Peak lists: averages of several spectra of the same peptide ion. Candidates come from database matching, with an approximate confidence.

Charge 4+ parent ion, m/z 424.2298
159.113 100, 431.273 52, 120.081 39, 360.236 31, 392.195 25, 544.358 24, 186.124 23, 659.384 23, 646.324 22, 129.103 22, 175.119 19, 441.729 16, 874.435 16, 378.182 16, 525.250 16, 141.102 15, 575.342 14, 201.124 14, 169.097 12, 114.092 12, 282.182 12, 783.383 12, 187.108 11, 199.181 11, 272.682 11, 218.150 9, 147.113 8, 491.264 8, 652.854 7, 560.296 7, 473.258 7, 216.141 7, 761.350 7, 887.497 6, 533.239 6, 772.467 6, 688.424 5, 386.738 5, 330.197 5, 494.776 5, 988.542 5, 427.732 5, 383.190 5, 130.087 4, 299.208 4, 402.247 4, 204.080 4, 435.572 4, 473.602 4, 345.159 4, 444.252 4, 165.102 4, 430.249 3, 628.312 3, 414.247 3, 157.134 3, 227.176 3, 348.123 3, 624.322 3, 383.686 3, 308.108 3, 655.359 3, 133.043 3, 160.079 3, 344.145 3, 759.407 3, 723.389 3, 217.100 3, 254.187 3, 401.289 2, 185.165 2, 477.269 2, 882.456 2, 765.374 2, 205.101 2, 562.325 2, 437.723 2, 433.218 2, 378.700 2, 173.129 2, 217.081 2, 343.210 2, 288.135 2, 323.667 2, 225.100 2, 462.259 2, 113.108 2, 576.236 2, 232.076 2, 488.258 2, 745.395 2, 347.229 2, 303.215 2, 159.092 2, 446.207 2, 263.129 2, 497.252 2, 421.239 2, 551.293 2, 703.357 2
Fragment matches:
  175.119 y(1) +R
  303.215 y(2) +K
  360.236 y(3) +G
  431.273 y(4) +A
  216.141 y(4)++
  544.358 y(5) +L
  272.682 y(5)++
  659.384 y(6) +D
  330.197 y(6)++
  772.467 y(7) +L
  386.738 y(7)++
  887.497 y(8) +D
  444.252 y(8)++
  988.542 y(9) +T
  494.776 y(9)++
  560.296 y(10)++ +M
  343.210 y(3)-NH3
  414.247 y(4)-NH3
  551.293 y(10)-H2O++
  344.145 int. DLD
  348.123 int. MTD
Peptide call: M[+15.9949]SVIKMTDLDLAGKR (90%); alternatively MSVIKM[+15.9949]TDLDLAGKR (5%)
Same sequence; the site is what is uncertain.
PTMs: oxidation on M1
Molecular formula: C71H128N20O23S2
Theoretical neutral mass: 1692.8903 Da
Matched intensity: 27%
Cleavages seen: 10 of 14
Protein match: Phosphoglycerate kinase (pgk, P0A799)
Location: 1-15
Order not fixed by the main ion series: M1-K5

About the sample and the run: Source species: Escherichia coli. For these spectra the fragmentation method was HCD.